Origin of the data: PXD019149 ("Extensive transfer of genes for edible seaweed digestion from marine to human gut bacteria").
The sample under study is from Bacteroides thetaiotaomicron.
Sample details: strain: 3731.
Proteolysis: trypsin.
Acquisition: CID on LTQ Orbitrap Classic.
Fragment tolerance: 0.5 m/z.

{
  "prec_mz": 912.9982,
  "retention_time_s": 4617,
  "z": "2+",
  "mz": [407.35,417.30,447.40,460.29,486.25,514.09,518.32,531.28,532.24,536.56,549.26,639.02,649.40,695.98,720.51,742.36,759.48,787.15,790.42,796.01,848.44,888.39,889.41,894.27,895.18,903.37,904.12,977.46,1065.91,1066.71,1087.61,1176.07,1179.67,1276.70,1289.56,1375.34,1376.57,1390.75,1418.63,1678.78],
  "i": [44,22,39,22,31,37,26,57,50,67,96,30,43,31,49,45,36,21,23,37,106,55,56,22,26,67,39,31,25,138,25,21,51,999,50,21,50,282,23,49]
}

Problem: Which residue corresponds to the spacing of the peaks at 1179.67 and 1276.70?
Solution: The residue matching the gap of 97.03 is proline (P), residue mass 97.05.

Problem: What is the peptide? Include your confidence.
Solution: YASLNPLFAQAIEFLK
Posterior probability: 99%
Runners-up: none

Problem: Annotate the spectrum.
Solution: 417.30 is b4-H2O | 460.29 is y8²⁺ | 518.32 is y4-H2O | 531.28 is b5-H2O | 549.26 is b5 | 639.02 is y11²⁺ | 649.40 is y5 | 695.98 is y12²⁺ | 720.51 is y6 | 742.36 is b7-NH3 | 759.48 is b7 | 796.01 is y14²⁺ | 848.44 is y7 | 888.39 is b8-H2O | 889.41 is b8-NH3 | 977.46 is b9 | 1066.71 is y9 | 1087.61 is b10-H2O | 1179.67 is y10 | 1276.70 is y11 | 1289.56 is b12 | 1390.75 is y12 | 1418.63 is b13 | 1678.78 is b15